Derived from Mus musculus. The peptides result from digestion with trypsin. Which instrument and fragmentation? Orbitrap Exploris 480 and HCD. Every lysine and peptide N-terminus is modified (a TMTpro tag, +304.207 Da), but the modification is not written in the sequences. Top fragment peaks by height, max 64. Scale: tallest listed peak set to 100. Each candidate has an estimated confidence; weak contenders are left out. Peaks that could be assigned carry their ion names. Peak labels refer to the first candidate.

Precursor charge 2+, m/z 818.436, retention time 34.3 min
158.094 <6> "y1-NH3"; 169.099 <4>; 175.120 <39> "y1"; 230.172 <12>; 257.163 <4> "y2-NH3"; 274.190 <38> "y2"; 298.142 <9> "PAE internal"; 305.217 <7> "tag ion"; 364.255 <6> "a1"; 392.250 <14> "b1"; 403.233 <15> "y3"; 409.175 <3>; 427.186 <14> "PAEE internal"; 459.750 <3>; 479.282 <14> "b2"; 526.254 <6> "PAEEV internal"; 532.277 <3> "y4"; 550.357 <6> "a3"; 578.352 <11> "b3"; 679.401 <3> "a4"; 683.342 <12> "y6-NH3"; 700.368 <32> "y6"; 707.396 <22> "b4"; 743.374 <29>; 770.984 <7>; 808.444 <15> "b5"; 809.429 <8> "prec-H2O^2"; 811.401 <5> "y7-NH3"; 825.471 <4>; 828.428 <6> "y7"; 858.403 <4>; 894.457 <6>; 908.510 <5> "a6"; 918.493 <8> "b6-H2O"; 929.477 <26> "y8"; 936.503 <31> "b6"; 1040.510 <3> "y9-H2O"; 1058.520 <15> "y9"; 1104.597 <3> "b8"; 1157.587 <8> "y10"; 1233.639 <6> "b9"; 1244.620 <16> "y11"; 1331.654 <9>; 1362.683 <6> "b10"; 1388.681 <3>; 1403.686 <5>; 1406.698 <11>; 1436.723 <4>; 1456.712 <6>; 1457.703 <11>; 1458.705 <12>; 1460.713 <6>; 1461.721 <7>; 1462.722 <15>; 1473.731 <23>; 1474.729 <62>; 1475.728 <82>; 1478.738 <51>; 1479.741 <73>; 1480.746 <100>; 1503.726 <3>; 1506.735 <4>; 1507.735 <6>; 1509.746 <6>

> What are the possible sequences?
{"SSVETQPAEEVR": 0.99}

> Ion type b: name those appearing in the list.
b1, b2, b3, b4, b5, b6, b8, b9 and b10.

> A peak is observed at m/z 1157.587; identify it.
m/z 1157.587 is identified as y10, representing the last 10 residues (VETQPAEEVR), charge 1+.

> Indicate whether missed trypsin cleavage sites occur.
No.

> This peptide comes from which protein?
Band 4.1-like protein 2 (Epb41l2, O70318), residues 152 to 163.